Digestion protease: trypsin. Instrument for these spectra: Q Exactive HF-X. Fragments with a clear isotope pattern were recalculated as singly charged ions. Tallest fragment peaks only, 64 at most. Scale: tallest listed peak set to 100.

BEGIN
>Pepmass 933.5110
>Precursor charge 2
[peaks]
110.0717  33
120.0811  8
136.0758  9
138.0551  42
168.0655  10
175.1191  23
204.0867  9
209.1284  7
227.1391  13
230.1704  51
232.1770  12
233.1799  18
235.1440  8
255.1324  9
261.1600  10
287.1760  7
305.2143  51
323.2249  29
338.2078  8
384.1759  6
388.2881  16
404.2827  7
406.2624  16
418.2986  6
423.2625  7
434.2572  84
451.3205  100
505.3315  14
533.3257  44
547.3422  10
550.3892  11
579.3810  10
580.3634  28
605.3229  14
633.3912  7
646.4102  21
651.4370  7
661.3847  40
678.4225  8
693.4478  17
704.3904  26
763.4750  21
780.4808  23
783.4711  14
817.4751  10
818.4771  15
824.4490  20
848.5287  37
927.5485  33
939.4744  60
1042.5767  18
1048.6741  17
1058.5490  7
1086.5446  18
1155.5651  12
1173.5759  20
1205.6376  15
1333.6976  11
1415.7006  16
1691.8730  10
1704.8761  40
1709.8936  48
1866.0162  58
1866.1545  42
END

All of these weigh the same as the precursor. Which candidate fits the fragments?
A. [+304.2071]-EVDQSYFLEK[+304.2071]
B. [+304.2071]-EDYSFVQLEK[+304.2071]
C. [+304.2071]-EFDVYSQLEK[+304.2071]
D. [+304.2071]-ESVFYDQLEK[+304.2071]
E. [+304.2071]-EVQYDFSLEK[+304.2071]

Answer: E
The counts of b and y ions that match are 8 for A, 6 for B, 6 for C, 6 for D and 16 for E.

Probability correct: 99%
Peak labels: y1 at 451.3205, b1 at 434.2572, b5 at 939.4744, prec at 1866.0162, tag ion at 305.2143, b2 at 533.3257, b3 at 661.3847, y5 at 927.5485, y2 at 580.3634, y4 at 780.4808, b4 at 824.4490, b7 at 1173.5759, y6 at 1042.5767, b6 at 1086.5446, y3 at 693.4478, b9 at 1415.7006, a1 at 406.2624, y7 at 1205.6376, a2 at 505.3315, b7-H2O at 1155.5651, y8 at 1333.6976, immonium Y at 136.0758, immonium F at 120.0811, a6 at 1058.5490, a3 at 633.3912